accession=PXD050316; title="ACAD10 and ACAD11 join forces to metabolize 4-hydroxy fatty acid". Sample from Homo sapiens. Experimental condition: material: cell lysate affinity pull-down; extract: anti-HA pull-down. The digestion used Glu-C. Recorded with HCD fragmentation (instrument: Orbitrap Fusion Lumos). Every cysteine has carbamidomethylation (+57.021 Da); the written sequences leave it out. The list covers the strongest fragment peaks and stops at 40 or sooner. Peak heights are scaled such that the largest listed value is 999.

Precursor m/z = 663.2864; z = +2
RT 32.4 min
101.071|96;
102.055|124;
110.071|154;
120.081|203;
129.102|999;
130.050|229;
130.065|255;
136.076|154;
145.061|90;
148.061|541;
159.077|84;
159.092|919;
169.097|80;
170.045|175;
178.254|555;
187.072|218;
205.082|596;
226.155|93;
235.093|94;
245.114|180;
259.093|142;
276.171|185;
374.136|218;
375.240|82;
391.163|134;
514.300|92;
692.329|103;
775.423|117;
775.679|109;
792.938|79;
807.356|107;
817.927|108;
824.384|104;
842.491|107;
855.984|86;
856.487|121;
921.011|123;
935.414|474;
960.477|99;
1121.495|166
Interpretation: FKVDSDDQWGE [0.99]
Modifications: none | Precursor error: +0.8 ppm | Bond coverage: 7 of 10 | From protein: Basigin (BSG, P35613) | Position in protein: 190-200 | Organism: Homo sapiens | Measured neutral mass: 1324.558 Da | Order not fixed by the main ion series: F1-K2, D4-D6
Explained peaks:
- immonium Q, 101.071
- immonium E, 102.055
- immonium F, 120.081
- y1-18, 130.050
- y1, 148.061
- immonium W, 159.092
- y2-18, 187.072
- y2, 205.082
- b2, 276.171
- b3, 375.240
- y3, 391.163
- b6, 692.329
- b7, 807.356
- b8, 935.414
- b9, 1121.495